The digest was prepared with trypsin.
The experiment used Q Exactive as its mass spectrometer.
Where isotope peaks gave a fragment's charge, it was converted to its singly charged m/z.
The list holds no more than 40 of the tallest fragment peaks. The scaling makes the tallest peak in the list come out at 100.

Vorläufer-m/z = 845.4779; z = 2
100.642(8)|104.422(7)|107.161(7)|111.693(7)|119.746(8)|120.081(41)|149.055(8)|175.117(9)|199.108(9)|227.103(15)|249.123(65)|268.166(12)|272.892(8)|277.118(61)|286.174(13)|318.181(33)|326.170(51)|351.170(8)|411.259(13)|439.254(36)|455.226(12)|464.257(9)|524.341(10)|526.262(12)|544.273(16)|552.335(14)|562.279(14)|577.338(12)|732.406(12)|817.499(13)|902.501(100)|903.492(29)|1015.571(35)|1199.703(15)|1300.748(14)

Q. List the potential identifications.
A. EFITALIPEVILCTK
Certainty: 99%
Not ruled out: none found

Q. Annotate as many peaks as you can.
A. 120.081 -> imm(F), 199.108 -> int. PE-CO, 227.103 -> int. PE, 249.123 -> a2, 268.166 -> int. ITA-H2O, 277.118 -> b2, 286.174 -> int. ITA, 326.170 -> int. PEV, 351.170 -> y3, 439.254 -> int. IPEV, 464.257 -> y4, 544.273 -> b5-H2O, 552.335 -> int. PEVIL, 562.279 -> b5, 577.338 -> y5, 902.501 -> y8, 1015.571 -> y9, 1199.703 -> y11, 1300.748 -> y12

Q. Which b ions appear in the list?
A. b2 and b5.